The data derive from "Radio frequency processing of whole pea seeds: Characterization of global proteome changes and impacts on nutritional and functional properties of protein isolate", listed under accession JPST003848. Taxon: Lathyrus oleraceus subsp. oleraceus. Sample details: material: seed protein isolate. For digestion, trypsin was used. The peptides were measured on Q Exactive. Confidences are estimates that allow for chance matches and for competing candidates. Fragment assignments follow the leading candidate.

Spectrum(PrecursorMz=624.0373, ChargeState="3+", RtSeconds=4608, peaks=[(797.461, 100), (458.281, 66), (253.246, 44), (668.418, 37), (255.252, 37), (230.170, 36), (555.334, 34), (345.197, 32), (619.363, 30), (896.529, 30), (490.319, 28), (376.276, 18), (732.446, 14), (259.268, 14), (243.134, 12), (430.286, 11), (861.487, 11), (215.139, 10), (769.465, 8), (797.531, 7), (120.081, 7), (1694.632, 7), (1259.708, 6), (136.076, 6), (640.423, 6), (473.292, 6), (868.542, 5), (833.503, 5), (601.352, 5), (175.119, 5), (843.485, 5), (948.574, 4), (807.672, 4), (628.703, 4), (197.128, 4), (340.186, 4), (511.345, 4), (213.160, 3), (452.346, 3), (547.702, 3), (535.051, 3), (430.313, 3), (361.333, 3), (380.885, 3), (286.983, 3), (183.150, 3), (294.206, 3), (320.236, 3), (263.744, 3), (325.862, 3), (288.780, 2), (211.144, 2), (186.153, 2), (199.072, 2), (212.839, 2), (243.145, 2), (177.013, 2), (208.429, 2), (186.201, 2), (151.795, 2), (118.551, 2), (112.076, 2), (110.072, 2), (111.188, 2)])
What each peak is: y1 +K(tmt) 376.28, y2 +N 490.32, y3 +E 619.36, y4 +L 732.45, y5 +E 861.49, b1 +(tmt)-D 345.20, b2 +I 458.28, b3 +P 555.33, b4 +I 668.42, b5 +E 797.46, b6 +V 896.53, y2-NH3 473.29, y3-H2O 601.35, y5-H2O 843.49, a2 430.29, a4 640.42, a5 769.47, int. IP-CO 183.15, int. IP 211.14, int. VL 213.16, int. IE-CO 215.14, int. IE 243.13, int. PIE 340.19, tag ion 230.17
Sequences that fit:
#1 (tmt)-DIPIEVLELENK(tmt) | 99%
PTMs: a TMT 6/10/11-plex tag on the N-terminus and a TMT 6/10/11-plex tag on K12; Mass error: +1.9 ppm; Matched intensity: 70%; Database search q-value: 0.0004; Protein match: Eukaryotic translation initiation factor 3 subunit B (KIW84_051174, A0A9D4WLU4); Protein positions: 452-463; Order not shown by the fragments: none